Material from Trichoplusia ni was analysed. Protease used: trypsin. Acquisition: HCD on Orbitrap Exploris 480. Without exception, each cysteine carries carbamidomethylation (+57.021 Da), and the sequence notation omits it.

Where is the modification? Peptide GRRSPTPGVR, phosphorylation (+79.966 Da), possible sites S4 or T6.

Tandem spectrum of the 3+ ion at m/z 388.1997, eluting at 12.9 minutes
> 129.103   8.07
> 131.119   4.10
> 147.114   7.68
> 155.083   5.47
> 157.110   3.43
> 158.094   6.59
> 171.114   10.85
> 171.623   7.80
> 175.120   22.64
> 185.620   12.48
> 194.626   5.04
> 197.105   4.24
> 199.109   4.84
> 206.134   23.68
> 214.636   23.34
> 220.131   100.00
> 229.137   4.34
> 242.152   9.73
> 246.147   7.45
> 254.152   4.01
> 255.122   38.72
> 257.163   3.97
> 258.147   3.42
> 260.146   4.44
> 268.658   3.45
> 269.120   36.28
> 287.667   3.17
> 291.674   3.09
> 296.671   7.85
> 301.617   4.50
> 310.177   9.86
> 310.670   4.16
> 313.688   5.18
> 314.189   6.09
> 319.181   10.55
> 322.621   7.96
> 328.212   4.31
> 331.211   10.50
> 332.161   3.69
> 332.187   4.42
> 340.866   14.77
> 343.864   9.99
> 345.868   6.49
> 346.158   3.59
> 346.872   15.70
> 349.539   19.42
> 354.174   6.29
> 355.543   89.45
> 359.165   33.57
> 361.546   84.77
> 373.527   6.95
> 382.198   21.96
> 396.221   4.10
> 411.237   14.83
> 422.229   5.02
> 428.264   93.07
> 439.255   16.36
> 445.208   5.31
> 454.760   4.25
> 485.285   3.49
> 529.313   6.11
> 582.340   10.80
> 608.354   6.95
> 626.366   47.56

The ion evidence from b(4)^2 at 269.120, y(5) at 529.313 and y(6) at 626.366 matches a modified S4 and not a modification on T6. The peptide is GRRS[+79.9663]PTPGVR, with the modification on S4.

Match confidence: secure, 99%
Ion assignments: internal PG 155.083 | y(1)-H2O 157.110 | y(1)-NH3 158.094 | internal PT-CO 171.114 | y(1) 175.120 | b(3)^2 185.620 | b(2)-NH3 197.105 | internal PT 199.109 | y(4)^2 214.636 | b(4)-H3PO4^2 220.131 | internal PGV 254.152 | y(2)-NH3 257.163 | b(5)-H3PO4^2 268.658 | b(4)^2 269.120 | y(6)^2 313.688 | b(6)-H3PO4^2 319.181 | y(3) 331.211 | precursor-H3PO4^3 355.543 | b(6)-H2O^2 359.165 | precursor-H2O^3 382.198 | b(8)-H3PO4^2 396.221 | y(4)-NH3 411.237 | y(4) 428.264 | b(4)-H3PO4 439.255 | b(8)^2 445.208 | y(5) 529.313 | y(6)-H2O 608.354 | y(6) 626.366